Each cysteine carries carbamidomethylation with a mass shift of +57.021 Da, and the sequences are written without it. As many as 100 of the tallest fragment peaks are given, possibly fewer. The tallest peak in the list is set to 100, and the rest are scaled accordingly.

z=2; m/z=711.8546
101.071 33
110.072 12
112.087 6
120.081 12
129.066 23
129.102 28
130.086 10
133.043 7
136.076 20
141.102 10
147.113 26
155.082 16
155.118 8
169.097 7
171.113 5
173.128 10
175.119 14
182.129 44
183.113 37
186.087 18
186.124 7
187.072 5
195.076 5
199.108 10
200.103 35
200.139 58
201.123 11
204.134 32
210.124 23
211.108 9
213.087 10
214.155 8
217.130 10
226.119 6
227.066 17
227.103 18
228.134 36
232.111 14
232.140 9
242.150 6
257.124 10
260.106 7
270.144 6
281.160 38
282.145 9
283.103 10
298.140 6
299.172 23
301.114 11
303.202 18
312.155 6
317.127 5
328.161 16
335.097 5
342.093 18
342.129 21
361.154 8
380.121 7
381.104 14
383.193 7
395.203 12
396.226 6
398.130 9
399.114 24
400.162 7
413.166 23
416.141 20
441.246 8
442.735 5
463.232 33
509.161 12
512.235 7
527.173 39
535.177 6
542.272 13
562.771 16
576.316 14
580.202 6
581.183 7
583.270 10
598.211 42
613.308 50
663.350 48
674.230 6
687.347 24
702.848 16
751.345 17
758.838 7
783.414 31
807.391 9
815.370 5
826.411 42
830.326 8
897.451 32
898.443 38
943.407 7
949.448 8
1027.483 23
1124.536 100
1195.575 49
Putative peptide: QVAPEDAVAFYGR
Match probability: 99%
Other possibilities: -
Formula: C64H95N17O20; Theoretical neutral mass: 1421.6939 Da; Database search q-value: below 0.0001; Species: Dicentrarchus labrax; Precursor neutral mass: 1421.695 Da; Order not fixed by the main ion series: Q1-V2, A7-V8
Ion assignments: 101.071 a1, 112.087 R-17 immonium, 120.081 F immonium, 136.076 Y immonium, 175.119 y1, 200.139 a2, 210.124 b2-18, 211.108 b2-17, 228.134 b2, 232.140 y2, 242.150 AVA internal, 281.160 b3-18, 282.145 b3-17, 298.140 APE internal, 299.172 b3, 342.129 PED internal, 395.203 y3, 396.226 b4, 413.166 APED internal, 512.235 PEDAV internal, 542.272 y4, 562.771 y10^2+, 583.270 PEDAVA internal, 613.308 y5, 702.848 prec-18^2+, 783.414 y7, 898.443 y8, 1027.483 y9, 1124.536 y10, 1195.575 y11

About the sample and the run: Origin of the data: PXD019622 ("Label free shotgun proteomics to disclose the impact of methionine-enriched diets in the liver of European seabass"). The sample was sourced from Dicentrarchus labrax. Recorded for this sample: material: liver; time: 85 days of feeding. The enzyme used for digestion was trypsin. Acquisition was done on Q Exactive.